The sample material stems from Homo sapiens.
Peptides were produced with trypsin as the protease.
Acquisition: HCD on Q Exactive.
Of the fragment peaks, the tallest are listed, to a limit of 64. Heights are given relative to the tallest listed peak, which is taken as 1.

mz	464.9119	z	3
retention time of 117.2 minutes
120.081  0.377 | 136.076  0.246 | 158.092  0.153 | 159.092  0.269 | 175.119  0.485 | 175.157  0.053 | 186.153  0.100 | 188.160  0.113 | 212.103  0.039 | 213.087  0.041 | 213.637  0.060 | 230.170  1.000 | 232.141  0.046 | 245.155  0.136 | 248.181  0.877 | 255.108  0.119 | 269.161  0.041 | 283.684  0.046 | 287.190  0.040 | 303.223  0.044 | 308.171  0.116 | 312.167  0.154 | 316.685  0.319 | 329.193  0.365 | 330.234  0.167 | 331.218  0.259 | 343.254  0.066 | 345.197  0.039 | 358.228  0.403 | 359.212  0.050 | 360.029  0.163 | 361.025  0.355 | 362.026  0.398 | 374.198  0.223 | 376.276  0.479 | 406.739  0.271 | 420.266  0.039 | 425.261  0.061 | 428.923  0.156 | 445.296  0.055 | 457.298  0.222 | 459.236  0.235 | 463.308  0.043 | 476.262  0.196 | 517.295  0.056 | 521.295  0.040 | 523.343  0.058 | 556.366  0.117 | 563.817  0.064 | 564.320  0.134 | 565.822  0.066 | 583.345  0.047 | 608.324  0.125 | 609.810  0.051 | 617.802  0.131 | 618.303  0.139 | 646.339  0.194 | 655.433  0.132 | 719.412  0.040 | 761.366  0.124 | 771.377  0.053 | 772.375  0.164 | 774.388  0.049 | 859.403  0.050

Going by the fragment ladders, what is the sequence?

Neutral precursor mass: 1391.714 Da, from m/z 464.9119 at charge 3+.

The y-ion series, read from the C-terminus, with a start of 19.018 (water plus a proton):
y1 175.119: +156.101 = R
y2 232.141: +57.022 = G
y3 329.193: +97.052 = P
y4 476.262: +147.069 = F
Delta (MH+ - last y): 916.46 = a gap, left open

Here is the b series, read from the N-terminus and starting from a proton (1.007):
b1 331.218: +330.211 = T with the terminal +229.16
b2 517.295: +186.077 = W
b3 646.339: +129.044 = E
b4 761.366: +115.027 = D

Across the two ladders, b 761.366 to the complement of y 476.262: 156.10 = R

The matched peptide is [TMT6plex]-TWEDRFPGR, calculated mass 1391.715 Da.

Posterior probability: 0.99
Labelled peaks:
230.170: cleaved tag
175.119: y1
120.081: Imm-F
329.193: y3
316.685: y5^2
159.092: Imm-W
331.218: b1
459.236: b5^2
374.198: y6^2
476.262: y4
646.339: b3
312.167: y3-17
158.092: y1-17
761.366: b4
308.171: y5-17^2
517.295: b2
609.810: b8^2
859.403: y7-17
232.141: y2
303.223: a1